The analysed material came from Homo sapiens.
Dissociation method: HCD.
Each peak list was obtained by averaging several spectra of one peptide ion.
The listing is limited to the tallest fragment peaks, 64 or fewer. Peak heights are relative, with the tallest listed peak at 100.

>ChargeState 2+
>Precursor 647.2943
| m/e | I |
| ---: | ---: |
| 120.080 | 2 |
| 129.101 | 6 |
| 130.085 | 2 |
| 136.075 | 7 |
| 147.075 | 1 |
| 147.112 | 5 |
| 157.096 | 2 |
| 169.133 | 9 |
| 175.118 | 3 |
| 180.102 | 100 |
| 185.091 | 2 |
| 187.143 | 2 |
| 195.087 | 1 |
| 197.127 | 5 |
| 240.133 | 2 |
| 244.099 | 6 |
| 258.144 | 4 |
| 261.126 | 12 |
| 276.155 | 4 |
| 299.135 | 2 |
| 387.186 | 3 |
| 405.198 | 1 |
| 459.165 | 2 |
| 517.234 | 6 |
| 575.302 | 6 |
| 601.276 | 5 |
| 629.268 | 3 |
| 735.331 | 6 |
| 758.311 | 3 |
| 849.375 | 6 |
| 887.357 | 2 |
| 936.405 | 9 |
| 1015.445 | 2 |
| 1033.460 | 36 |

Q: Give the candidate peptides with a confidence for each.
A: LM(ox)PSNC(cam)GLEEK
Reliability: confident

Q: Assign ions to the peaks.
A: [(129.101, "y1-H2O"), (130.085, "y1-NH3"), (147.112, "y1"), (197.127, "b2-CH4SO"), (258.144, "y2-H2O"), (261.126, "b2"), (276.155, "y2"), (299.135, "internal PSN"), (387.186, "y3-H2O"), (405.198, "y3"), (459.165, "internal PSNC(cam)"), (517.234, "y9(2+)"), (575.302, "y5"), (629.268, "internal PSNC(cam)GL"), (735.331, "y6"), (849.375, "y7"), (936.405, "y8"), (1015.445, "y9-H2O"), (1033.460, "y9")]

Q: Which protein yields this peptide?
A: Protein S100-A14 (S100A14, Q9HCY8), residues 57 to 67.

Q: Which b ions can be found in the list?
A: b2.

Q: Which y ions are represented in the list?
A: y1, y2, y3, y5, y6, y7, y8 and y9.